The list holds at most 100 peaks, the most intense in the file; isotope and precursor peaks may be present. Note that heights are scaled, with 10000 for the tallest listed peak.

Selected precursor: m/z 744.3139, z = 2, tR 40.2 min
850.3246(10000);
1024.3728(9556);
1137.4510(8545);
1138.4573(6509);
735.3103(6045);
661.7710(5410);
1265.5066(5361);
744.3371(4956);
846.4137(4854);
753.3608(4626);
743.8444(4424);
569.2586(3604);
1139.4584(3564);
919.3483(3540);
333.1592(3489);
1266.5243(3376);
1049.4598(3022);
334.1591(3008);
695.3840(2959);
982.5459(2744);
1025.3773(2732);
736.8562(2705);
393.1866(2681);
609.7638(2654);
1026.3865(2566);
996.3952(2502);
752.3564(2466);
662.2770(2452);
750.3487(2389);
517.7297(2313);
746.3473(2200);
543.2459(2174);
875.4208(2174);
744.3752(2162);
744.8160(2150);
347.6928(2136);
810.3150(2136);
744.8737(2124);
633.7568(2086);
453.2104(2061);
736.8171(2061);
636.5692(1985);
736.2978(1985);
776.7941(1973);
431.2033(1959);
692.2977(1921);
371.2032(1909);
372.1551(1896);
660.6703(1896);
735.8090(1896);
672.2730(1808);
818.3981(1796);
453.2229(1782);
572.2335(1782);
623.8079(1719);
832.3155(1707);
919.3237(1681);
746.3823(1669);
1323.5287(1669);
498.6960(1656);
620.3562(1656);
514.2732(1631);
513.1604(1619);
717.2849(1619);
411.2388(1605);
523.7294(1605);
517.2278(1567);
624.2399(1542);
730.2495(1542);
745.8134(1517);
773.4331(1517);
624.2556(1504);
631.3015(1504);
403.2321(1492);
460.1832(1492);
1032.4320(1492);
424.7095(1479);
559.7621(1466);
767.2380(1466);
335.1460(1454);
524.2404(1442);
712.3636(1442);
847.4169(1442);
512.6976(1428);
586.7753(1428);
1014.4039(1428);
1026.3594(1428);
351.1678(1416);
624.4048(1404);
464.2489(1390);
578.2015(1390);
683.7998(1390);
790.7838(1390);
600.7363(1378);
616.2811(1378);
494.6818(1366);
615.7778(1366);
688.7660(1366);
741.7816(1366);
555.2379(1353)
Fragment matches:
ion	m/z
y3 +QGF	351.1678
y4 +L	464.2489
y8	1014.4039
b6	735.3103
b7 +D	850.3246
b8 +C[+71.0371]	1024.3728
b8 2+	512.6976
b9 +L	1137.4510
b10 +Q	1265.5066
b11 2+ +G	661.7710
y6-NH3	736.2978
y8-H2O	996.3952
b5-H2O	543.2459
b6-H2O	717.2849
b7-H2O	832.3155
b10-H2O 2+	624.2556
b11 2+ M+1	662.2770
b8 M+1	1025.3773
b8 M+2	1026.3865
b9 M+1	1138.4573
b9 M+2	1139.4584
Candidate: KESESC[+71.0371]DC[+71.0371]LQGF, confident, 99%
Calculated mass: 1486.6068 Da; Precursor mass error: +4.3 ppm; Share of listed intensity explained: 33%; Backbone bonds with an ion: 7 of 11; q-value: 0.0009; Precursor neutral mass: 1486.613 Da

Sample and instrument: Sample source (organism): Homo sapiens. Sample conditions: material: cerebral cortex; clinical group: Alzheimer disease; extract: sarkosyl-insoluble fraction. Enzyme used for proteolysis: trypsin. Spectra were acquired on timsTOF Pro.